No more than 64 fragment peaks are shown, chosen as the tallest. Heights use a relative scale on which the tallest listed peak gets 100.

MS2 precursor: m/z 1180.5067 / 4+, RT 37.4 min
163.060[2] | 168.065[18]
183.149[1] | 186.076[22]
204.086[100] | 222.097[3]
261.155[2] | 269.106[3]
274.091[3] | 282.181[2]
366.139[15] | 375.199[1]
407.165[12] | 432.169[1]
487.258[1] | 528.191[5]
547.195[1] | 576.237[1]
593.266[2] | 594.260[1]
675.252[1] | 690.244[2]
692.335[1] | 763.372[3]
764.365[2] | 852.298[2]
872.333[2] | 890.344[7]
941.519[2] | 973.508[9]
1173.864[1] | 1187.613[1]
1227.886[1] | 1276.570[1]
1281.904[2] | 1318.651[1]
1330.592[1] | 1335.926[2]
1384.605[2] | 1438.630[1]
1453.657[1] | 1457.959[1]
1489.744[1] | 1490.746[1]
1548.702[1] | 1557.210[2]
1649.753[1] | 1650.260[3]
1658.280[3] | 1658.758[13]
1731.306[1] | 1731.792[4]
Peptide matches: no confident match
Neutral mass: 4717.998 Da

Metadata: Tissue samples come in paired C and N pieces from nine donors (G2–G10), possibly cancer and adjacent normal tissue. Plasma and RB samples were processed in triplicate with additional pretreatment variants (SMSC, RPR). Digestion enzyme: trypsin. Ions fragmented via HCD.